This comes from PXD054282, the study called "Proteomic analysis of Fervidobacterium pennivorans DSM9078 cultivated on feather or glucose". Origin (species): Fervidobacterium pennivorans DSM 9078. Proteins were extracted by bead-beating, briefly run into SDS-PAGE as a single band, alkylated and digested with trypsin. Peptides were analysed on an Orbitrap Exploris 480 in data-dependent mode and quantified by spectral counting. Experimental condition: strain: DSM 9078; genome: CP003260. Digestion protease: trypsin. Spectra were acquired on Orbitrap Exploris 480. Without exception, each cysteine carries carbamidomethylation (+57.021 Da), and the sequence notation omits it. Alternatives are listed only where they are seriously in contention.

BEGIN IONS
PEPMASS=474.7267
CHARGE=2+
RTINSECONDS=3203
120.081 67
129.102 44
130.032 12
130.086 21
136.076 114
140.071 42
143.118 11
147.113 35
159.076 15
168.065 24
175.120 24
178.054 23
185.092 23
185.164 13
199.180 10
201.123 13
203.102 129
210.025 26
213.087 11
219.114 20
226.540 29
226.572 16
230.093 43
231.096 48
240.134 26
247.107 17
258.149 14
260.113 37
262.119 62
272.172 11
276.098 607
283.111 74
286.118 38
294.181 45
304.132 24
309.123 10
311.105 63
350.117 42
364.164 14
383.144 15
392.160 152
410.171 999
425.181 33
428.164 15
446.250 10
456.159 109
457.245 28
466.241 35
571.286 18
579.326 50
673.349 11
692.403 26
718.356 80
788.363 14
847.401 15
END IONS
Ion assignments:
y1 +K	147.113
y2 +F	294.181
y3 +Y	457.245
y4 +N	571.286
y5 +F	718.356
y6 +E	847.401
b2 +TE	231.096
y1-18	129.102
y1-17	130.086
b2-18	213.087
a2	203.102
immonium F	120.081
immonium Y	136.076
What it could be:
- TEFNYFK (prob. 95%)
Precursor mass error: -0.0 ppm | Taxon: Fervidobacterium pennivorans | Termini: one end was not made by the enzyme